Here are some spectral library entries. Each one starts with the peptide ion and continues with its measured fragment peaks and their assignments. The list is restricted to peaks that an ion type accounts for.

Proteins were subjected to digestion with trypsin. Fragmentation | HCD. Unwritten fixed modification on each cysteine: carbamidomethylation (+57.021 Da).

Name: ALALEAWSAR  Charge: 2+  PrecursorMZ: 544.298
<peaks>
(157.133, 743) [a2]
(159.091, 35) [imm(W)]
(175.119, 170) [y1]
(185.128, 751) [b2]
(215.139, 58) [int(LE-CO)]
(243.134, 46) [int(LE)]
(246.156, 35) [y2]
(256.165, 416) [b3]
(314.171, 93) [int(ALE)]
(333.188, 100) [y3]
(385.208, 50) [int(ALEA)]
(519.267, 279) [y4]
(573.277, 117) [y5-NH3]
(590.304, 586) [y5]
(701.336, 49) [y6-H2O]
(719.346, 894) [y6]
(832.430, 581) [y7]
(903.467, 999) [y8]
</peaks>
Chance of being right: 99%

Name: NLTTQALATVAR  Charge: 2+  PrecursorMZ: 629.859
<peaks>
(175.119, 88) [y1]
(185.092, 52) [int(TT-H2O)]
(185.128, 21) [int(AL)]
(200.139, 656) [a2]
(203.102, 31) [int(TT)]
(211.108, 41) [b2-NH3]
(215.139, 32) [int(LT)]
(228.134, 351) [b2]
(230.113, 31) [int(TQ)]
(246.156, 47) [y2]
(301.151, 20) [int(TQA)]
(311.171, 89) [b3-H2O]
(312.155, 31) [b3-NH3]
(313.151, 24) [int(TTQ-H2O)]
(329.182, 129) [b3]
(331.161, 21) [int(TTQ)]
(345.225, 43) [y3]
(402.198, 22) [int(TTQA)]
(406.243, 48) [y8-H2O(2+)]
(412.219, 78) [b4-H2O]
(446.272, 134) [y4]
(507.291, 24) [y10-H2O(2+)]
(517.309, 282) [y5]
(620.854, 43) [p-H2O(2+)]
(701.430, 528) [y7]
(812.463, 53) [y8-NH3]
(829.488, 425) [y8]
(912.524, 26) [y9-H2O]
(930.536, 752) [y9]
(1014.565, 40) [y10-NH3]
(1031.584, 999) [y10]
</peaks>
Chance of being right: 99%